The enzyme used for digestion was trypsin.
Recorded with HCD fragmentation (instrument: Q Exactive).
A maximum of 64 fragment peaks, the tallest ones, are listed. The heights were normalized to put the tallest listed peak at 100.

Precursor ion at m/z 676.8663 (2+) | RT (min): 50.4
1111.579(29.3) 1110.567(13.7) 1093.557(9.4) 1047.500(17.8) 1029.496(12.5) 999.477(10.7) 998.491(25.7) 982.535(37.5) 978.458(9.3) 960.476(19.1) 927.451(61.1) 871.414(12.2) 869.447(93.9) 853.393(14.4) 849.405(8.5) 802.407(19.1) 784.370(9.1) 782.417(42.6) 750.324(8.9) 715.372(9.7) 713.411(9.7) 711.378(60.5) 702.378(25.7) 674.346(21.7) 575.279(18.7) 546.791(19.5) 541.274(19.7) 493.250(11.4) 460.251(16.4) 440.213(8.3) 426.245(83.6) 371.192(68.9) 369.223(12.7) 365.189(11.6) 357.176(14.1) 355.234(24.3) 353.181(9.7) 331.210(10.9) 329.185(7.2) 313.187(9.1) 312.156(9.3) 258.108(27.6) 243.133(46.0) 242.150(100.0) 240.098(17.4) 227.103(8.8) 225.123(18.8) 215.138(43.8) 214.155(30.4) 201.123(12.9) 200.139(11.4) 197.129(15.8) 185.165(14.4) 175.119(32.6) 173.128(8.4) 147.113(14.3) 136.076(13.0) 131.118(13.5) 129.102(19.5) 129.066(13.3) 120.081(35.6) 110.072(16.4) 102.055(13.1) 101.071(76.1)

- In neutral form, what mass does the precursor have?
  1351.718 Da, i.e. (m/z − 1.00728) × 2.

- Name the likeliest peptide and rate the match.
  LEQLSAGLDGPPR, 99%

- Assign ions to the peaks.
  imm(Q) (101.07); imm(E) (102.06); y1 (175.12); a2 (215.14); b2-H2O (225.12); internal-AGL (242.15); b2 (243.13); internal-QLS (329.19); b3-H2O (353.18); internal-AGLD (357.18); y3 (369.22); b3 (371.19); y4 (426.25); y5 (541.27); y11-H2O++ (546.79); y7 (711.38); y8 (782.42); y9 (869.45); y10 (982.54); y11-NH3 (1093.56)

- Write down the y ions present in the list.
  y1, y3, y4, y5, y7, y8, y9 and y10.

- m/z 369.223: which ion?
  The ion y3 accounts for m/z 369.223: the last 3 residues (PPR), charge 1+.

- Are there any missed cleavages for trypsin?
  No missed cleavages.